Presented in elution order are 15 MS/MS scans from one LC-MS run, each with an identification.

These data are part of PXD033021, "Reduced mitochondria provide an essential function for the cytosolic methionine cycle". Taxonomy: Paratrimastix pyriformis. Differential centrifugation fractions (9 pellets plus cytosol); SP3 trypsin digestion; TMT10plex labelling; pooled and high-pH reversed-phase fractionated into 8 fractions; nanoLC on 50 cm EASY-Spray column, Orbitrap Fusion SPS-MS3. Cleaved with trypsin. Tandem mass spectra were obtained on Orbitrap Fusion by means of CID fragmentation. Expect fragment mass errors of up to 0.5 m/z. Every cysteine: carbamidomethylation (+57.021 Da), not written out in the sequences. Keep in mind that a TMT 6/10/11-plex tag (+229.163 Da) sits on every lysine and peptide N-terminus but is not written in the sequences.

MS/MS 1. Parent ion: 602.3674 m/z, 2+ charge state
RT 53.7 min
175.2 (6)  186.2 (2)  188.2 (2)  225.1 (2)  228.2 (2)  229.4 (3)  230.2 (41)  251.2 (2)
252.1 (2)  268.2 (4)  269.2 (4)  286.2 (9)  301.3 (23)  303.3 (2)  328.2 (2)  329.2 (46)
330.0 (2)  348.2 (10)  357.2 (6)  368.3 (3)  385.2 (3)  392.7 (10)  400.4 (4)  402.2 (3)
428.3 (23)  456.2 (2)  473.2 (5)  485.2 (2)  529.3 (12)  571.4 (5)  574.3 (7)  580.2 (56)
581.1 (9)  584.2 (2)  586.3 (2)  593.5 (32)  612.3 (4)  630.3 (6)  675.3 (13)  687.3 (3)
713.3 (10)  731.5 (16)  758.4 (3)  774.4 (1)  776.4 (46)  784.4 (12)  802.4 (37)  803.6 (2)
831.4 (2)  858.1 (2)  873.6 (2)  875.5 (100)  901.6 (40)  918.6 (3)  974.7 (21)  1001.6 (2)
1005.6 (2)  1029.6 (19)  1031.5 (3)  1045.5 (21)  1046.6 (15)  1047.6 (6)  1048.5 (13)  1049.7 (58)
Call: VVTTTAVQR [near certain]
Mass error: +1.4 ppm; Neutral mass: 1202.720 Da; Order not fixed by the main ion series: none
Peaks accounted for:
mz,ion
175.2,y1
286.2,y2-NH3
301.3,a1
303.3,y2
329.2,b1
385.2,y3-NH3
400.4,a2
402.2,y3
428.3,b2
456.2,y4-NH3
473.2,y4
529.3,b3
574.3,y5
593.5,p-H2O 2+
630.3,b4
675.3,y6
713.3,b5-H2O
731.5,b5
758.4,y7-H2O
776.4,y7
784.4,b6-H2O
802.4,b6
873.6,a7
875.5,y8
901.6,b7
1001.6,a8
1029.6,b8

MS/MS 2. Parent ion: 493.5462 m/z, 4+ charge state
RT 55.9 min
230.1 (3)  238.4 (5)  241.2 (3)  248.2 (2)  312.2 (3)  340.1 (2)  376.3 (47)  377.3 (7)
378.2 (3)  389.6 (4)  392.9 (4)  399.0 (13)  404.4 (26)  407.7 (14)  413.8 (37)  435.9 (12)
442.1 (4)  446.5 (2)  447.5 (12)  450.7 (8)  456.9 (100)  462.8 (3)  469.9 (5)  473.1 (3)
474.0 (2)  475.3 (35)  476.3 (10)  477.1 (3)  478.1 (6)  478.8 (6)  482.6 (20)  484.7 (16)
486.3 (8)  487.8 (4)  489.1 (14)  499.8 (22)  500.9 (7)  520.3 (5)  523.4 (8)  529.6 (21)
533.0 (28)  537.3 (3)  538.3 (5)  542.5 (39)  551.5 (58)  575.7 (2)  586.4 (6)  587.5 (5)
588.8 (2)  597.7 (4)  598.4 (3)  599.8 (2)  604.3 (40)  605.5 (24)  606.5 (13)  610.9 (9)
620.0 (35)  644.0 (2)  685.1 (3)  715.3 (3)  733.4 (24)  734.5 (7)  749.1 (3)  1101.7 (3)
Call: RVVTLTTTHEEVK [near certain]
Mass error: -0.5 ppm; Neutral mass: 1970.156 Da; Order not fixed by the main ion series: V2-T4, L5-T7
Peaks accounted for:
mz,ion
376.3,y1
377.3,y1 isotope
413.8,b9 3+
435.9,y5 2+
456.9,b10 3+
475.3,y2
476.3,y2 isotope
486.3,y6 2+
489.1,p-H2O 4+
499.8,b11 3+
529.6,y12 3+
533.0,b12 3+
542.5,b8-H2O 2+
551.5,b8 2+
586.4,y3-H2O
604.3,y3
610.9,b9-H2O 2+
620.0,b9 2+
644.0,y9 2+
715.3,y4-H2O
733.4,y4
734.5,y4 isotope
749.1,b11 2+
1101.7,b8

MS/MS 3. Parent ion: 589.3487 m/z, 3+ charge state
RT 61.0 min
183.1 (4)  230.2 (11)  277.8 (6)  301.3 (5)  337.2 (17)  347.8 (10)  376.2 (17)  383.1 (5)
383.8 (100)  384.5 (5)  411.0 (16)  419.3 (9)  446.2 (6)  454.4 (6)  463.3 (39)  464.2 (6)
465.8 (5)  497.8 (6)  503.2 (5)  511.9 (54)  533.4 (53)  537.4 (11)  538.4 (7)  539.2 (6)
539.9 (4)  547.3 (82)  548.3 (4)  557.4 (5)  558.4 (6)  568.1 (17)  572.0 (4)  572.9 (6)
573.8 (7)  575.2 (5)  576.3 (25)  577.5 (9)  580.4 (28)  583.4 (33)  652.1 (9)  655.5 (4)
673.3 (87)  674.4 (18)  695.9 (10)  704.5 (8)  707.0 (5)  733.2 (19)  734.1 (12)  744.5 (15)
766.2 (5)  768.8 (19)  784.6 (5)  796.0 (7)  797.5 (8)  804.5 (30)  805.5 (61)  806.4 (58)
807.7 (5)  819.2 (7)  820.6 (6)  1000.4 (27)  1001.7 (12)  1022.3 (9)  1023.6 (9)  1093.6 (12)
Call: APRPDAANAPLSK [near certain]
Mass error: -0.5 ppm; Neutral mass: 1765.024 Da; Order not fixed by the main ion series: P2-R3, P4-D5, A7-N8
Peaks accounted for:
mz,ion
277.8,b3 2+
301.3,b1
337.2,y4 2+
376.2,y1
383.8,b5 2+
419.3,b6 2+
463.3,y2
464.2,y2 isotope
511.9,b8 2+
547.3,b9 2+
576.3,y3
577.5,y3 isotope
583.4,p-H2O 3+
673.3,y4
674.4,y4 isotope
695.9,b12 2+
733.2,y12 2+
744.5,y5
1093.6,b9

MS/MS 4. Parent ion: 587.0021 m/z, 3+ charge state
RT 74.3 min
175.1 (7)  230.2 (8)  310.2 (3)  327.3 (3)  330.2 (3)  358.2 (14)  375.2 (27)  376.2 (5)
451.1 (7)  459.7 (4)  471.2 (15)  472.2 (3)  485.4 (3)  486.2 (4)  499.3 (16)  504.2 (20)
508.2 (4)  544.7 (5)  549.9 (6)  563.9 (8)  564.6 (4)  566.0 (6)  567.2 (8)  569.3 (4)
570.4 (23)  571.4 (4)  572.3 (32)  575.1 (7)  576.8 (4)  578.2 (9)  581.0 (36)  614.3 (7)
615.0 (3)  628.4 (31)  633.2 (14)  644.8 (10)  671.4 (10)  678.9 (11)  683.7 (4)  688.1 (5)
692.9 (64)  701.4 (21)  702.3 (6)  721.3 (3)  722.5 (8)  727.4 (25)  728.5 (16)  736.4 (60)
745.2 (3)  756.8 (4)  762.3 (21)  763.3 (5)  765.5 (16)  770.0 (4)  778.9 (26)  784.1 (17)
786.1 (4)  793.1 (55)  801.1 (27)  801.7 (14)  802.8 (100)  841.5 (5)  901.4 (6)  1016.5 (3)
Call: QLVTGLREEESLR [near certain]
Mass error: +0.4 ppm; Neutral mass: 1757.984 Da; Order not fixed by the main ion series: G5-L6
Peaks accounted for:
mz,ion
175.1,y1
330.2,a1
358.2,b1
375.2,y3
376.2,y3 isotope
459.7,y7 2+
471.2,b2
472.2,b2 isotope
486.2,y4-H2O
499.3,b7 2+
504.2,y4
544.7,y9 2+
563.9,b8 2+
570.4,b3
571.4,b3 isotope
581.0,p-H2O 3+
628.4,b9 2+
633.2,y5
644.8,y11 2+
671.4,b4
692.9,b10 2+
701.4,y12 2+
727.4,b11-H2O 2+
736.4,b11 2+
762.3,y6
763.3,y6 isotope
784.1,b12-H2O 2+
793.1,b12 2+
841.5,b6
901.4,y7-NH3

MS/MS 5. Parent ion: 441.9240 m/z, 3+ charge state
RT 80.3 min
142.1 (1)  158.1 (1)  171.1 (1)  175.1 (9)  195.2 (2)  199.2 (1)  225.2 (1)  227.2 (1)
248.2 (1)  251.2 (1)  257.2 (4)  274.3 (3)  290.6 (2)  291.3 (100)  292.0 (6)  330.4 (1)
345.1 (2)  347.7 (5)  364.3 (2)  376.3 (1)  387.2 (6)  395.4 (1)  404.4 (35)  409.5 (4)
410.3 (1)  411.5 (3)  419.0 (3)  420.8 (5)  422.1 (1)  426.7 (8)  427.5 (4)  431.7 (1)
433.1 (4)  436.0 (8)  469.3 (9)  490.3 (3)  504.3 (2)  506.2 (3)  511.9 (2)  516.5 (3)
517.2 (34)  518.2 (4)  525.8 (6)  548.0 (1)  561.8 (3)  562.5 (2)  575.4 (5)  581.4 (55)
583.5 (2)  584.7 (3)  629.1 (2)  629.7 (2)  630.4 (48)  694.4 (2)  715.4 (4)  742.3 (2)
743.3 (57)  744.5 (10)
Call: DGDLIHGLVR [near certain]
Mass error: -0.6 ppm; Neutral mass: 1322.750 Da; Order not fixed by the main ion series: G2-D3, H6-G7
Peaks accounted for:
mz,ion
175.1,y1
257.2,y2-NH3
274.3,y2
291.3,y5 2+
347.7,y6 2+
387.2,y3
404.4,y7 2+
436.0,p-H2O 3+
469.3,b7 2+
490.3,y9 2+
517.2,b3
518.2,b3 isotope
525.8,b8 2+
575.4,b9 2+
581.4,y5
630.4,b4
743.3,b5
744.5,b5 isotope

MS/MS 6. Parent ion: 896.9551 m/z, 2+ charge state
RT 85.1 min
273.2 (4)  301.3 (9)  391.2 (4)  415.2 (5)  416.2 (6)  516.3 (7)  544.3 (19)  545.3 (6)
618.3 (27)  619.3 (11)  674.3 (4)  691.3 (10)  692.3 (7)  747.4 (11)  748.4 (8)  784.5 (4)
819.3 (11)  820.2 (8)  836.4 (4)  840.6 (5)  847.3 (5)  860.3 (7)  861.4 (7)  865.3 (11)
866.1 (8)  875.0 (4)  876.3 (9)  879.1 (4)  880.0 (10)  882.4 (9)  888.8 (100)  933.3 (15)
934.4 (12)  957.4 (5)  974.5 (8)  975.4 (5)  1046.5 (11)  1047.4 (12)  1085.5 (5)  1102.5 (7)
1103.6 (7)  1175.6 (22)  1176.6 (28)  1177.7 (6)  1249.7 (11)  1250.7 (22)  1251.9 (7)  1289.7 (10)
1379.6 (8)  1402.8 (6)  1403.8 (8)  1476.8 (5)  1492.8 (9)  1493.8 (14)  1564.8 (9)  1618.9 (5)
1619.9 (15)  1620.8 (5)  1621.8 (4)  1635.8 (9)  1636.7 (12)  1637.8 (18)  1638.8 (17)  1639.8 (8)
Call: ANEFQNIELNSER [near certain]
Mass error: +0.1 ppm; Neutral mass: 1791.896 Da; Order not fixed by the main ion series: L9-N10, S11-E12
Peaks accounted for:
mz,ion
273.2,a1
301.3,b1
391.2,y3
415.2,b2
516.3,a3
544.3,b3
545.3,b3 isotope
618.3,y5
619.3,y5 isotope
674.3,b4-NH3
691.3,b4
747.4,y6
819.3,b5
860.3,y7
888.8,p-NH3 2+
933.3,b6
957.4,y8-NH3
974.5,y8
975.4,y8 isotope
1046.5,b7
1085.5,y9-NH3
1102.5,y9
1175.6,b8
1249.7,y10
1402.8,b10
1492.8,y12
1618.9,b12

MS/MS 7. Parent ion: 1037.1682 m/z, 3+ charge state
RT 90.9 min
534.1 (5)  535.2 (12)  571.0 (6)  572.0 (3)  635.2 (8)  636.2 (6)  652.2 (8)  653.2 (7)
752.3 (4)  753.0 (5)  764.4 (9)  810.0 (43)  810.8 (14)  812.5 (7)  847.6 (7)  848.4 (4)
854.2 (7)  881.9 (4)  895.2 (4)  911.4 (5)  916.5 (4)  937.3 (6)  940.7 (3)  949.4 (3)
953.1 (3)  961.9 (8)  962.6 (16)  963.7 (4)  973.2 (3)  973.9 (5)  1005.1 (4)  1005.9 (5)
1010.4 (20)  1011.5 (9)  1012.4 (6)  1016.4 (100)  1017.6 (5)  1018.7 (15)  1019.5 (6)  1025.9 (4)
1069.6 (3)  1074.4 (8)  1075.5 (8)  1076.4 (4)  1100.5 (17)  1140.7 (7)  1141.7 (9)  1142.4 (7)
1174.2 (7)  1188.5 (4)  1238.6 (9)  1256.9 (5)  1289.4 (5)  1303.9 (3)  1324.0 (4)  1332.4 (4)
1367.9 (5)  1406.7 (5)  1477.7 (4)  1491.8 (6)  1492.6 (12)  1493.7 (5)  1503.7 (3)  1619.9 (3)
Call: RVPASEAEAYAEDSGCIYM(+15.99)ETSAK [near certain]
Mass error: +1.4 ppm; Neutral mass: 3108.483 Da; Order not fixed by the main ion series: R1-E8, Y10-E12, S14-G15, E20-T21, S22-K24
Peaks accounted for:
mz,ion
534.1,y3
535.2,b8 2+
752.3,b12 2+
764.4,y5
810.0,b13 2+
881.9,b15 2+
911.4,y6
961.9,b16 2+
1018.7,b17 2+
1069.6,b8
1074.4,y7
1140.7,b9
1491.8,y11
1503.7,b12

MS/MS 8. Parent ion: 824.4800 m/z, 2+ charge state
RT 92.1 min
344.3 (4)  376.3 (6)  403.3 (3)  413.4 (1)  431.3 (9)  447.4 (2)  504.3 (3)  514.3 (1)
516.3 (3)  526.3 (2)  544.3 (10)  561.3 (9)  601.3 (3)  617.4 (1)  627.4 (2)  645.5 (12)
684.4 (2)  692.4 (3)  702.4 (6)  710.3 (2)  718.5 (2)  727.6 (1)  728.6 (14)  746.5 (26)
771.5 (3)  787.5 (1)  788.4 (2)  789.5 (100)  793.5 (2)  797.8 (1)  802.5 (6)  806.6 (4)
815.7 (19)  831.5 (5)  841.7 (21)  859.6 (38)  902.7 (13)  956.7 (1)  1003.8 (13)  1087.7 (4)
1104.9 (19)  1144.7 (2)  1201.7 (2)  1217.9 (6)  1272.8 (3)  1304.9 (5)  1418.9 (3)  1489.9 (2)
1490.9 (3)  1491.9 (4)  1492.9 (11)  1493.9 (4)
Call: NSLTTLPMGGAK [near certain]
Mass error: +1.4 ppm; Neutral mass: 1646.945 Da; Order not fixed by the main ion series: none
Peaks accounted for:
mz,ion
344.3,b1
376.3,y1
403.3,a2
431.3,b2
447.4,y2
504.3,y3
516.3,a3
526.3,b3-H2O
561.3,y4
645.5,b4
692.4,y5
718.5,a5
728.6,b5-H2O
746.5,b5
771.5,y6-H2O
789.5,y6
815.7,p-H2O 2+
831.5,a6
841.7,b6-H2O
859.6,b6
902.7,y7
956.7,b7
1003.8,y8
1104.9,y9
1144.7,b9
1201.7,b10
1217.9,y10
1272.8,b11
1304.9,y11

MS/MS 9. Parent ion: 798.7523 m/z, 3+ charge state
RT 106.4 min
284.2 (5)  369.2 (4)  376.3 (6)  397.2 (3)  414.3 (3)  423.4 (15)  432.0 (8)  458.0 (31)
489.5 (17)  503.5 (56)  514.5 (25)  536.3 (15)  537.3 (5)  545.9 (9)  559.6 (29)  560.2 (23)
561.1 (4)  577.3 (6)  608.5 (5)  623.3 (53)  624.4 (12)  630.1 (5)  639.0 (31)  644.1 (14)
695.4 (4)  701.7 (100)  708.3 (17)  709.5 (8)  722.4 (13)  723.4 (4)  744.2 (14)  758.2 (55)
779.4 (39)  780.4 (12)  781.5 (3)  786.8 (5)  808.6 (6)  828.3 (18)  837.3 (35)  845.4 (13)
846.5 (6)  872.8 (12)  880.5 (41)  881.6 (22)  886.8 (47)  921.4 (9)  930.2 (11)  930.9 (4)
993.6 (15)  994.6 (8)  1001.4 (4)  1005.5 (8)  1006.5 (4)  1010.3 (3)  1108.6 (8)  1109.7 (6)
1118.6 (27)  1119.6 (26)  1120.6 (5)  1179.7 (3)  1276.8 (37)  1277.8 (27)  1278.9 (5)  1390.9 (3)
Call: ALYMHCLPADITGVSCK [near certain]
Mass error: +1.6 ppm; Neutral mass: 2393.235 Da; Order not fixed by the main ion series: A1-L2
Peaks accounted for:
mz,ion
376.3,y1
414.3,b2
423.4,b5 2+
503.5,b6 2+
536.3,y2
537.3,y2 isotope
545.9,y8-H2O 2+
577.3,b3
608.5,b8 2+
623.3,y3
624.4,y3 isotope
639.0,y10 2+
644.1,b9 2+
695.4,y11 2+
701.7,b10 2+
708.3,b4
709.5,b4 isotope
722.4,y4
723.4,y4 isotope
758.2,b11 2+
779.4,y5
780.4,y5 isotope
808.6,b12 2+
837.3,b13 2+
845.4,b5
846.5,b5 isotope
880.5,y6
881.6,y6 isotope
886.8,b14 2+
921.4,b15-H2O 2+ or b15-NH3 2+
930.2,b15 2+
993.6,y7
994.6,y7 isotope
1005.5,b6
1006.5,b6 isotope
1108.6,y8
1109.7,y8 isotope
1118.6,b7
1179.7,y9
1276.8,y10
1277.8,y10 isotope

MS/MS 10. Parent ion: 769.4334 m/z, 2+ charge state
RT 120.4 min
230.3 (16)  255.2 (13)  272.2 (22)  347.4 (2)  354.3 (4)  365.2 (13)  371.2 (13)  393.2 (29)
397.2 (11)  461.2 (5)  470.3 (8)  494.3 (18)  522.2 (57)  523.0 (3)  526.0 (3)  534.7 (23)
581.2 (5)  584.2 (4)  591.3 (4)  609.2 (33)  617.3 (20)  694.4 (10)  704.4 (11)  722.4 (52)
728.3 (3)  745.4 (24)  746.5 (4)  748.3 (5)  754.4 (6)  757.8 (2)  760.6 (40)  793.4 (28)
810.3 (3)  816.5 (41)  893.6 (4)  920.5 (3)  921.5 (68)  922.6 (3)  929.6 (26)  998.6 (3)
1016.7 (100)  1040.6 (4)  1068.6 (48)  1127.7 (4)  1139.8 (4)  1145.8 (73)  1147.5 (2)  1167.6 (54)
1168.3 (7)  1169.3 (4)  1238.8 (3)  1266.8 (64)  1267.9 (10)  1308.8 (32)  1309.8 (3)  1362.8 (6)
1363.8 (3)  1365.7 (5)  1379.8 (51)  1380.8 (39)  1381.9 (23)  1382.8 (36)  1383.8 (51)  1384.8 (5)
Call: YESLAQFVVPR [near certain]
Mass error: +1.3 ppm; Neutral mass: 1536.852 Da; Order not fixed by the main ion series: P10-R11
Peaks accounted for:
mz,ion
255.2,y2-NH3
272.2,y2
354.3,y3-NH3
365.2,a1
371.2,y3
393.2,b1
470.3,y4
494.3,a2
522.2,b2
581.2,a3
591.3,b3-H2O
609.2,b3
617.3,y5
694.4,a4
704.4,b4-H2O
722.4,b4
745.4,y6
746.5,y6 isotope
760.6,p-H2O 2+
793.4,b5
816.5,y7
893.6,a6
921.5,b6
922.6,b6 isotope
929.6,y8
998.6,y9-H2O
1016.7,y9
1040.6,a7
1068.6,b7
1127.7,y10-H2O
1145.8,y10
1167.6,b8
1238.8,a9
1266.8,b9
1267.9,b9 isotope

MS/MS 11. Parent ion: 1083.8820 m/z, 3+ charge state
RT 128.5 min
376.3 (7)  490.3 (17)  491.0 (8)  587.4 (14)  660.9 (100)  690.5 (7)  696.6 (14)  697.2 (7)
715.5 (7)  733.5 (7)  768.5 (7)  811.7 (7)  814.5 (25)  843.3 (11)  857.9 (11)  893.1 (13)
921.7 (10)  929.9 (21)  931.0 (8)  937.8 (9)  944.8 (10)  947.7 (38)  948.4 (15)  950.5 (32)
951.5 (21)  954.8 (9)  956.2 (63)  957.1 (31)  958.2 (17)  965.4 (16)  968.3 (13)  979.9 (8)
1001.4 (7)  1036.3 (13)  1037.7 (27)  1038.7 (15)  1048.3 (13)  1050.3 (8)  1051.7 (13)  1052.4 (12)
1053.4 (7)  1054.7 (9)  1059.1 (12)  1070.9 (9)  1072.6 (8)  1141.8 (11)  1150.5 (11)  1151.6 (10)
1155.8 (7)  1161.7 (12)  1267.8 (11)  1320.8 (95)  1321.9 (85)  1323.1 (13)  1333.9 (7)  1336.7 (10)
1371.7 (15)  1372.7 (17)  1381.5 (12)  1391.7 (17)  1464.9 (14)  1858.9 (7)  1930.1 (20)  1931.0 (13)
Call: M(+15.99)IIANATGCSSIYSGSAPWSPYTVNK [very likely]
Mass error: -0.3 ppm; Neutral mass: 3248.624 Da; Order not fixed by the main ion series: M1-I12, G15-S16, P18-W19, P21-Y22, T23-N25
Peaks accounted for:
mz,ion
376.3,y1
490.3,y2 or b2
660.9,y9 2+
690.5,y4
696.6,y10 2+
768.5,y12 2+
814.5,b13 2+
857.9,b14 2+
929.9,b16 2+
950.5,y6
951.5,y6 isotope
965.4,b17 2+
1037.7,y7
1038.7,y7 isotope
1141.8,b20-H2O 2+
1150.5,b20 2+
1320.8,y9
1321.9,y9 isotope
1371.7,b24-H2O 2+ or y24-H2O 2+
1391.7,y10
1464.9,b12
1858.9,b16
1930.1,b17
1931.0,b17 isotope

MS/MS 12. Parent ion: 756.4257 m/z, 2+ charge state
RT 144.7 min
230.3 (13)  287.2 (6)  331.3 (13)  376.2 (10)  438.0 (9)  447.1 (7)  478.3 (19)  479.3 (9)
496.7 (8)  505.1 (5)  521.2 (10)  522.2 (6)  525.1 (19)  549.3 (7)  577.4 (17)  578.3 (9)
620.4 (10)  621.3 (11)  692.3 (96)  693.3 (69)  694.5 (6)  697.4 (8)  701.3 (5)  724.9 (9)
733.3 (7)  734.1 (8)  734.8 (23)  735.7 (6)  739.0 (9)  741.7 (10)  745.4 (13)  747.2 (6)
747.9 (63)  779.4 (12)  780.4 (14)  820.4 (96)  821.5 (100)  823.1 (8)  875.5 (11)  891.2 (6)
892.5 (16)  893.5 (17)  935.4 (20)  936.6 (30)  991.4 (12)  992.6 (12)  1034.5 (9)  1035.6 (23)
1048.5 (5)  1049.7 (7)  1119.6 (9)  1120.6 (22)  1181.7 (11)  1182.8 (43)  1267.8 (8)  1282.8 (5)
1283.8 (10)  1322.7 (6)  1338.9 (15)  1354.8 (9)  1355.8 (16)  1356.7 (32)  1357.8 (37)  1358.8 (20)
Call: TFVDSIVGAFAR [near certain]
Mass error: +1.4 ppm; Neutral mass: 1510.837 Da; Order not fixed by the main ion series: F10-R12
Peaks accounted for:
mz,ion
331.3,b1
376.2,y3-NH3
478.3,b2
521.2,y5
549.3,a3
577.4,b3
620.4,y6
692.3,b4
747.9,p-H2O 2+
779.4,b5
820.4,y8
892.5,b6
935.4,y9
991.4,b7
1034.5,y10
1048.5,b8
1119.6,b9
1181.7,y11

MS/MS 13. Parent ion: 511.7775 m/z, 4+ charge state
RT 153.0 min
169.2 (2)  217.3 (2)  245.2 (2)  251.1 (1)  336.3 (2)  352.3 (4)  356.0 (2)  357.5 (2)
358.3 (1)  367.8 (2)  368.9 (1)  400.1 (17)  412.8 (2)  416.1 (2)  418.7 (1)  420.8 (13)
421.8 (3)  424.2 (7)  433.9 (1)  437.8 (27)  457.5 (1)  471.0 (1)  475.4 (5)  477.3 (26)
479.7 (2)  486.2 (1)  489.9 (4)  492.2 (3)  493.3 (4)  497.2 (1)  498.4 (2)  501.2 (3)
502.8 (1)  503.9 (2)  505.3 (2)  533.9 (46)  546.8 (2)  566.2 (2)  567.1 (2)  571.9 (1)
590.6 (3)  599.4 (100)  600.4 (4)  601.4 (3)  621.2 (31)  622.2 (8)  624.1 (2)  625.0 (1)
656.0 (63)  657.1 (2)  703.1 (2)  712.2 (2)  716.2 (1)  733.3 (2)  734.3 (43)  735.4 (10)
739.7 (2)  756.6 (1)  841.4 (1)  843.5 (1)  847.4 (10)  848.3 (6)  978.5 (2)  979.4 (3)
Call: FDELLMLLHHYVER [near certain]
Mass error: -0.3 ppm; Neutral mass: 2043.081 Da; Order not fixed by the main ion series: F1-D2, H10-R14
Peaks accounted for:
mz,ion
352.3,y5 2+
400.1,y9 3+
420.8,y6 2+
437.8,y10 3+
477.3,y7 2+
492.2,b2
533.9,y8 2+
599.4,y9 2+
621.2,b3
622.2,b3 isotope
656.0,y10 2+
703.1,y5
734.3,b4
735.4,b4 isotope
847.4,b5
848.3,b5 isotope
978.5,b6

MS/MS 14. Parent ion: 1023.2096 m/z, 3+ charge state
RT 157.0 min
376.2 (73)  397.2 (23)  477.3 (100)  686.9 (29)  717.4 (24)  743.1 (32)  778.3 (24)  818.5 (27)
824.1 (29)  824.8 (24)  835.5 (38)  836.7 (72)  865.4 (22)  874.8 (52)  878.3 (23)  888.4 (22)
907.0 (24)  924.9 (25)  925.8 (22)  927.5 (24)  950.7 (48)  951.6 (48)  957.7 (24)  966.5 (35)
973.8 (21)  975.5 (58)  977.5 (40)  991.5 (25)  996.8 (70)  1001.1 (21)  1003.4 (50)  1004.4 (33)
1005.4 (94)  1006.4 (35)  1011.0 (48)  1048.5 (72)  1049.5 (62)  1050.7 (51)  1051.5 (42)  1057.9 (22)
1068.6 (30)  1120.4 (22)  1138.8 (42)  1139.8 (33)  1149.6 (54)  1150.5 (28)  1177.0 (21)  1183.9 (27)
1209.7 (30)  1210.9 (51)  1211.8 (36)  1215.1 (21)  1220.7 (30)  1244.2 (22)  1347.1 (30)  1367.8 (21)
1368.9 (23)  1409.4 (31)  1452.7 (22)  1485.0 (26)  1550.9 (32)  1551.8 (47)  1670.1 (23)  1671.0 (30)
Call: TLEECLPLADIYVTATGNCDIIK [very likely]
Mass error: +1.5 ppm; Neutral mass: 3066.607 Da; Order not fixed by the main ion series: T1-E4, C5-L6, P7-I11, V13-T14, N18-C19, D20-I22
Peaks accounted for:
mz,ion
376.2,y1
717.4,y4
743.1,b11 2+
824.8,b12 2+
924.9,b14 2+
975.5,b6
991.5,y6
1011.0,b16 2+
1048.5,y7
1149.6,y8
1150.5,y8 isotope
1183.9,y19 2+
1220.7,y9
1347.1,b22 2+

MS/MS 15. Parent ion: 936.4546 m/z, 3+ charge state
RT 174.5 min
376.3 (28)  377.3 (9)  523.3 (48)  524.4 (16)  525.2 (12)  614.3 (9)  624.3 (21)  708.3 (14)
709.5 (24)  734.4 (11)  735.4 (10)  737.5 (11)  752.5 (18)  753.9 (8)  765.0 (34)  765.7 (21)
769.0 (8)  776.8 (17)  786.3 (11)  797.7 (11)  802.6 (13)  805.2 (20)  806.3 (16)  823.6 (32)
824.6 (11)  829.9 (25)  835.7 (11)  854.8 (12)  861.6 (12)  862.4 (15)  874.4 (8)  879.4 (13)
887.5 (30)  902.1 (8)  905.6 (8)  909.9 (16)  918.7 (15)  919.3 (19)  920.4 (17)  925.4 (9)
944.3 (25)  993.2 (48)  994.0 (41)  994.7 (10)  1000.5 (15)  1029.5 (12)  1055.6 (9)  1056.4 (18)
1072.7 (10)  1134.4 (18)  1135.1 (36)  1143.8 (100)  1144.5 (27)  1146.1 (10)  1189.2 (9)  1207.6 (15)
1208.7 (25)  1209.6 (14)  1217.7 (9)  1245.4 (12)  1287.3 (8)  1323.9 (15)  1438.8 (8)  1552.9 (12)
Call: AGQCDM(+15.99)FCEAIEDLVAQTFK [very likely]
Mass error: +1.4 ppm; Neutral mass: 2806.342 Da; Order not fixed by the main ion series: A1-F7, C8-A10, E12-V15
Peaks accounted for:
mz,ion
376.3,y1
377.3,y1 isotope
523.3,y2
524.4,y2 isotope
624.3,y3
708.3,b10 2+
734.4,y4-H2O
752.5,y4
765.0,b11 2+
823.6,y5
824.6,y5 isotope
905.6,y6-NH3
993.2,b15 2+
1055.6,b7
1207.6,b19-H2O 2+